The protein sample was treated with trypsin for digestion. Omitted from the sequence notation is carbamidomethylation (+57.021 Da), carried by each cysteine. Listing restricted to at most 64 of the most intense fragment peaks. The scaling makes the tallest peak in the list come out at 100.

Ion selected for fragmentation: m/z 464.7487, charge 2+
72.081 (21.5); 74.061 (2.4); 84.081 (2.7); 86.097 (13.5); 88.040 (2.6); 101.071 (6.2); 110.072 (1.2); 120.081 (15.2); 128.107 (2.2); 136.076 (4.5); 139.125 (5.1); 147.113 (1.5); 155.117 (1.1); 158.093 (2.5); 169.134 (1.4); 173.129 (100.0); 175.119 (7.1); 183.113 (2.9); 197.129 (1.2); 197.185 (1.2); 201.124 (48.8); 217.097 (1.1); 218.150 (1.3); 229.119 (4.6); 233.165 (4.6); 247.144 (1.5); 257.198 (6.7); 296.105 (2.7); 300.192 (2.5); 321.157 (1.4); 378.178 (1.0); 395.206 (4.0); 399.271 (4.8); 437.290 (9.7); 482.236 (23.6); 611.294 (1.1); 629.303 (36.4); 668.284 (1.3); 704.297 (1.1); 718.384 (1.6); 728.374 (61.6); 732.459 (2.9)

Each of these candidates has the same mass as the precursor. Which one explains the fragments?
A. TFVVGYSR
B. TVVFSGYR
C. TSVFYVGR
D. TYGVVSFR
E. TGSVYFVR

B, which is TVVFSGYR.

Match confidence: very strong
What each peak is:
* 72.081 = imm(V)
* 74.061 = a1
* 120.081 = imm(F)
* 136.076 = imm(Y)
* 158.093 = y1-NH3
* 173.129 = a2
* 175.119 = y1
* 183.113 = b2-H2O
* 201.124 = b2
* 247.144 = internal VF
* 300.192 = b3
* 321.157 = y2-NH3
* 378.178 = y3-NH3
* 395.206 = y3
* 482.236 = y4
* 611.294 = y5-H2O
* 629.303 = y5
* 728.374 = y6